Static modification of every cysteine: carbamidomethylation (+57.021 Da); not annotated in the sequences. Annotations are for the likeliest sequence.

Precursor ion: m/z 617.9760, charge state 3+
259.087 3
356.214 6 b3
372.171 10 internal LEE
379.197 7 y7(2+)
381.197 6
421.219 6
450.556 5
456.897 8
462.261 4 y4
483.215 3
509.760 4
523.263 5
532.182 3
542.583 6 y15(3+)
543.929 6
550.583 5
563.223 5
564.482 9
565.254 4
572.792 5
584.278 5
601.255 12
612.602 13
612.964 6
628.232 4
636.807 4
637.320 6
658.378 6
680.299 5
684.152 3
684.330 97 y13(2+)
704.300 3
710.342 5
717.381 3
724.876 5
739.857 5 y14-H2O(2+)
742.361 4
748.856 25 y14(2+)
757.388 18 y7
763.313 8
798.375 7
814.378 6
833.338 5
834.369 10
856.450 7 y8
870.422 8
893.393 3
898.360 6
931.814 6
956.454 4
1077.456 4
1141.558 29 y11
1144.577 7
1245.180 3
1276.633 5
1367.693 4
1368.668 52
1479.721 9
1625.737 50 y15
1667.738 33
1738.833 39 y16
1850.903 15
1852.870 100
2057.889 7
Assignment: ILEEPEPGMVGHTSISR
Probability: 99%
PTMs: none | Mass error: -7.3 ppm | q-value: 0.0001 | Protein's organism: Periconia digitata | Peptide ends: one end was not made by the enzyme

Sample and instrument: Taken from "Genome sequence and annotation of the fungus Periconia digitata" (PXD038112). Species of origin: Periconia digitata. Sample details: strain: Y3 (CNCM I-4278); material: mycelium. enzyme=trypsin. Acquisition instrument: timsTOF Pro.